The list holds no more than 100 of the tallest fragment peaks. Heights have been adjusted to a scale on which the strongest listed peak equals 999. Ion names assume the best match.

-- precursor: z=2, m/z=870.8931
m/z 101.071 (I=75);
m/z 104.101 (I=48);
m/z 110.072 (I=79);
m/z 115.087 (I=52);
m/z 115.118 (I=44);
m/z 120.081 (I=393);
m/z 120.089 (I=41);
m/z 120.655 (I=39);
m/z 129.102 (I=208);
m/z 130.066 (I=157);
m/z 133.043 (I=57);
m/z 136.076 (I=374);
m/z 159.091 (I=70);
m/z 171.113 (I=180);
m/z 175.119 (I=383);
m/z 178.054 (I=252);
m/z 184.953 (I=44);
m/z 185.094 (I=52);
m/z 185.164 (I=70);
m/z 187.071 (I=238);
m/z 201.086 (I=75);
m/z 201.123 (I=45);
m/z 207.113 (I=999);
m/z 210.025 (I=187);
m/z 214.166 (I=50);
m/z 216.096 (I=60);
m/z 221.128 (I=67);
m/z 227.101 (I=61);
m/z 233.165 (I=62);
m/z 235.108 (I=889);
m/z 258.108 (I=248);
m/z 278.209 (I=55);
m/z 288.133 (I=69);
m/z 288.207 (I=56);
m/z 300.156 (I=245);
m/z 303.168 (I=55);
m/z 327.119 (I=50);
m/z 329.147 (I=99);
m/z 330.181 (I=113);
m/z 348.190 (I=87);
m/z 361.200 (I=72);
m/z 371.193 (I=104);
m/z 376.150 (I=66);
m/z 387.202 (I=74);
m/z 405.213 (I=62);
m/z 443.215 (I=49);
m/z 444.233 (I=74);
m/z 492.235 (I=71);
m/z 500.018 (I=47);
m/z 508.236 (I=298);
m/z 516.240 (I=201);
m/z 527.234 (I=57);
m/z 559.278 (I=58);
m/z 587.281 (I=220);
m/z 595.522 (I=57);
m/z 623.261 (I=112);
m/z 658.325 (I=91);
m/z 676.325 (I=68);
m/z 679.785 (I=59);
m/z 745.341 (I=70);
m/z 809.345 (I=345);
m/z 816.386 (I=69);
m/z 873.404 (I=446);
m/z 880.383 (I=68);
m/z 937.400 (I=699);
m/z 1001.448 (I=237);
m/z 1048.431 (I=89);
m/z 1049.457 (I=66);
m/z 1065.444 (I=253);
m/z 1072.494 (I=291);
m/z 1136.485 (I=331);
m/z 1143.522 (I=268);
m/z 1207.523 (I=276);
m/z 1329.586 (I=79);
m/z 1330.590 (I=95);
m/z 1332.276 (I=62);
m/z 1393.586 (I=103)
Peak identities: 175.12 (y1), 361.20 (y2), 508.24 (y3), 623.26 (y4), 809.35 (y5), 880.38 (y6), 937.40 (y7), 1065.44 (y8), 1136.49 (y9), 1207.52 (y10), 1393.59 (y12), 235.11 (b2), 348.19 (b3), 405.21 (b4), 676.33 (b7), 444.23 (y3-CH4SO), 873.40 (y7-CH4SO), 1048.43 (y8-NH3), 1072.49 (y9-CH4SO), 745.34 (y13-NH3 2+), 330.18 (b3-H2O), 387.20 (b4-H2O), 516.24 (b5-H2O), 587.28 (b6-H2O), 658.33 (b7-H2O), 207.11 (a2), 171.11 (internal LG), 187.07 (internal GE), 201.09 (internal EA), 258.11 (internal GEA), 300.16 (internal LGE), 329.15 (internal GEAA), 371.19 (internal LGEA), 101.07 (imm Q), 120.08 (imm F), 159.09 (imm W)
Sequences that fit: {"SFLGEAAQGAWDM(ox)WR": "firm, 99%"}
Elemental formula: C78H109N21O23S
Precursor error: -0.5 ppm
Residues whose order the peaks leave open: S1-F2

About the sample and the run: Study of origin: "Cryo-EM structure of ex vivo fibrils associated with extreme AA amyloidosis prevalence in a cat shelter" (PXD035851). The sample originates from Felis catus. Sample details: strain: domestic short hair; material: kidney; health: AA amyloidosis with renal failure; setting: animal shelter. The peptides come from proteins digested with trypsin. Instrument: Q Exactive (fragmentation by HCD).